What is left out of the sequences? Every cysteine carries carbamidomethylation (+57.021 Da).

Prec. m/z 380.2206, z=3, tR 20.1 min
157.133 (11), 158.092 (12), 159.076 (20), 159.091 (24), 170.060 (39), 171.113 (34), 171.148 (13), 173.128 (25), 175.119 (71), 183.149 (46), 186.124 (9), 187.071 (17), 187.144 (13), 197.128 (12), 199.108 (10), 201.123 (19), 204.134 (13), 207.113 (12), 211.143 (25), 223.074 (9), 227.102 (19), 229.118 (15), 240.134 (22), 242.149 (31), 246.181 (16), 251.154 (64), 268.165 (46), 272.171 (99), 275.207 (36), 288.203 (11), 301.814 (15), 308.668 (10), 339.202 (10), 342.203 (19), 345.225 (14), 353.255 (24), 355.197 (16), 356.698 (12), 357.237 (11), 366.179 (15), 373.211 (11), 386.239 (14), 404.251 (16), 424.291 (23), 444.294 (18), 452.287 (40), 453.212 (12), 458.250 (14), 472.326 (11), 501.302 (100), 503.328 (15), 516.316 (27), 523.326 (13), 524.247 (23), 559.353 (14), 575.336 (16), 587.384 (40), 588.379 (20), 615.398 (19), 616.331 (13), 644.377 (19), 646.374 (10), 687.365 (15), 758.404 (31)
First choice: PLGLAADPEKK
Posterior probability: 99%
Other possibilities: none in contention
Modified residues: none
Molecular formula: C51H87N13O16
Cleavages seen: 8 of 10
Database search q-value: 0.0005
Neutral mass: 1137.640 Da
Residues whose order the peaks leave open: P1-L2
Labelled peaks: 275.207: y2 +KK, 404.251: y3 +E, 501.302: y4 +P, 251.154: y4++, 616.331: y5 +D, 308.668: y5++, 687.365: y6 +A, 758.404: y7 +A, 211.143: b2 +PL, 268.165: b3 +G, 452.287: b5 +LA, 523.326: b6 +A, 386.239: y3-H2O, 242.149: y4-H2O++, 183.149: a2, 424.291: a5, 355.197: internal PEK

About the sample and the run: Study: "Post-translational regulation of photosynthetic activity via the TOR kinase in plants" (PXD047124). Source species: Nicotiana benthamiana. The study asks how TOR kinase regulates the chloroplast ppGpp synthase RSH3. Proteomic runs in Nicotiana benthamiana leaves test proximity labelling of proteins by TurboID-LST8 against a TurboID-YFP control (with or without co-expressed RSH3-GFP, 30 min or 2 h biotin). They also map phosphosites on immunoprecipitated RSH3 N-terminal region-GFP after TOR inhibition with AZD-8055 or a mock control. Recorded for this sample: material: leaf; treatment: biotin labelling; time: 30 min; extract: streptavidin enrichment of biotinylated proteins. Protease used: trypsin. Acquisition details: instrument Q Exactive, fragmentation HCD.